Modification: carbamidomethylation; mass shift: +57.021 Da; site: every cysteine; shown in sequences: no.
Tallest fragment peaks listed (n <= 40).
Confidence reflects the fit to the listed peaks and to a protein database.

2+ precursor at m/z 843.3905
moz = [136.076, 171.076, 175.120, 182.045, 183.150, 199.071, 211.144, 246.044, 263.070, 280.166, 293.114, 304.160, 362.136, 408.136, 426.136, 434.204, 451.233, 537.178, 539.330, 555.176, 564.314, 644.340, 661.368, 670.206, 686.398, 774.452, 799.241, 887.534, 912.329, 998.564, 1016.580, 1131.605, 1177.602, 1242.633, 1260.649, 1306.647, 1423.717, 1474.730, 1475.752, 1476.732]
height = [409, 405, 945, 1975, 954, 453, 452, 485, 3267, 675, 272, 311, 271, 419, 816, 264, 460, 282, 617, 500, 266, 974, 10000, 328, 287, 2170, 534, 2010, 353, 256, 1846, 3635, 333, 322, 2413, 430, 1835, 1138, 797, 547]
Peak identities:
mz,ion
175.120,y1
304.160,y2
451.233,y3
564.314,y4
661.368,y5
774.452,y6
887.534,y7
1016.580,y8
1131.605,y9
1260.649,y10
1423.717,y11
263.070,b2
426.136,b3
555.176,b4
670.206,b5
799.241,b6
912.329,b7
434.204,y3-NH3
644.340,y5-NH3
998.564,y8-H2O
1242.633,y10-H2O
199.071,b2-CH4SO
362.136,b3-CH4SO
183.150,int IP-CO
211.144,int IP
293.114,int YE
136.076,immonium Y
Ranked matches:
1) DM[Oxidation]YEDELIPLFER, probability 99%
Formula: C75H112N16O26S; Calculated monoisotopic mass: 1684.7654 Da; Error: +0.6 ppm; Share of listed intensity explained: 81%; Measured neutral mass: 1684.766 Da; Residues the ladder does not order: D1-M2

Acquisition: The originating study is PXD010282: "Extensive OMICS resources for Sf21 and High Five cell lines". The study's record names Spodoptera frugiperda and Trichoplusia ni. Recorded for this sample: strain: High Five; material: cells; extract: tryptic peptides, high pH reversed-phase prefractionated; method: MaxQuant Andromeda peak list, HCD FTMS. The proteins underwent trypsin digestion. Where isotope peaks gave a fragment's charge, it was converted to its singly charged m/z.